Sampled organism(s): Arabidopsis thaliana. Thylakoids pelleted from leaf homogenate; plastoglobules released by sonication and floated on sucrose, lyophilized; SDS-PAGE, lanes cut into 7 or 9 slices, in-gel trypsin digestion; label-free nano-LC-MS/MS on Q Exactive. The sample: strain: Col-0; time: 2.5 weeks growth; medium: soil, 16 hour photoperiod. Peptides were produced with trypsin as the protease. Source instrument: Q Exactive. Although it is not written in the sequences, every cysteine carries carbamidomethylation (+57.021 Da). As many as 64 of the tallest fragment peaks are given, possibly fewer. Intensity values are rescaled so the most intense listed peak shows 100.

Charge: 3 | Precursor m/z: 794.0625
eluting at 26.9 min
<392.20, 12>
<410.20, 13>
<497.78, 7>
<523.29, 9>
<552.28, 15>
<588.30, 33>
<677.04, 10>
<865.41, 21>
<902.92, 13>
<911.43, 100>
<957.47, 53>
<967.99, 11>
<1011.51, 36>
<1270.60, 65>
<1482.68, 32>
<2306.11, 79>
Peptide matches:
- ASSISIPNKPDPSEPNSAPSEQK (high)
Modifications: none | Molecular formula: C100H162N28O39 | Precursor mass error: +4.3 ppm | Explained intensity: 70% | Bonds covered: 7 of 22 | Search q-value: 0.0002 | From protein: UDP-N-acetylglucosamine--dolichyl-phosphate N-acetylglucosaminephosphotransferase (At2g41490, A0A178VV44) | Organism: Arabidopsis thaliana | Measured neutral mass: 2379.166 Da | Order not shown by the fragments: A1-I4, P7-K9, P10-D11, P12-E14, P15-A18, P19-K23
Peak assignments:
internal PNKPD 552.28
y5 588.30
y17-NH3 2+ 902.92
y17 2+ 911.43
y9 957.47
y18 2+ 967.99
y19 2+ 1011.51
y12 1270.60
y14 1482.68